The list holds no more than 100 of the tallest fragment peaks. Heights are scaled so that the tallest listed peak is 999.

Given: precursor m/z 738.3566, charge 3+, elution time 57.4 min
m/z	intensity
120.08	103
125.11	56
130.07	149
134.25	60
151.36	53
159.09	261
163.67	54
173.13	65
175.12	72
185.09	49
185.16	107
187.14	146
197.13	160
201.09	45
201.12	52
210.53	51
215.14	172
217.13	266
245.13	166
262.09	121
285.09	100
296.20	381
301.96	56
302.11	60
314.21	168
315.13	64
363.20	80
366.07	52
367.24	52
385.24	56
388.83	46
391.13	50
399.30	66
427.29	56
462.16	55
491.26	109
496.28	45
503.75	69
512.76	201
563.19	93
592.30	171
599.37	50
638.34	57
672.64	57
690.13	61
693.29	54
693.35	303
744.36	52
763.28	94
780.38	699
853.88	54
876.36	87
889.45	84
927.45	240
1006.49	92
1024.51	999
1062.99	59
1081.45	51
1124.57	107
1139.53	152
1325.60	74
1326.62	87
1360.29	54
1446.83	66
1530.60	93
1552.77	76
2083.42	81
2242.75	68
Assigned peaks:
| m/z | ion |
|---|---|
| 175.12 | y1 +R |
| 363.20 | y3 +TS |
| 491.26 | y4 +Q |
| 592.30 | y5 +T |
| 693.35 | y6 +T |
| 780.38 | y7 +S |
| 927.45 | y8 +F |
| 1024.51 | y9 +P |
| 512.76 | y9^2+ |
| 1139.53 | y10 +D |
| 1325.60 | y11 +W |
| 215.14 | b2 +LT |
| 314.21 | b3 +V |
| 427.29 | b4 +I |
| 245.13 | y2-17 |
| 1006.49 | y9-18 |
| 503.75 | y9-18^2+ |
| 197.13 | b2-18 |
| 296.20 | b3-18 |
| 187.14 | a2 |
| 399.30 | a4 |
| 173.13 | internal TV-28 |
| 201.09 | internal AE |
| 201.12 | internal TV |
| 262.09 | internal NM[Oxidation] |
| 302.11 | internal WD |
| 315.13 | internal AEN |
| 385.24 | internal TVIA |
| 391.13 | internal ENM[Oxidation] |
| 462.16 | internal AENM[Oxidation] |
| 563.19 | internal NM[Oxidation]WD |
| 120.08 | F immonium |
| 159.09 | W immonium |
| 1326.62 | y11 iso1 |
Hits:
1) LTVIAENM[Oxidation]WDPFSTTQTSR, 99%
Modified residues: oxidation on M8; Monoisotopic mass: 2212.0470 Da; Matched intensity: 69%; Bond coverage: 13 of 18; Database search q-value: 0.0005; Organism: Homo sapiens; Neutral mass: 2212.048 Da; Residues the ladder does not order: L1-T2, A5-M8, T17-S18

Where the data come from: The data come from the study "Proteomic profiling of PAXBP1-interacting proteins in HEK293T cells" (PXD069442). Sample from Homo sapiens. Experimental condition: strain: HEK293T; material: cells; extract: in-gel tryptic digest of gel slices. For digestion, trypsin was used. Setup: Orbitrap Fusion, HCD.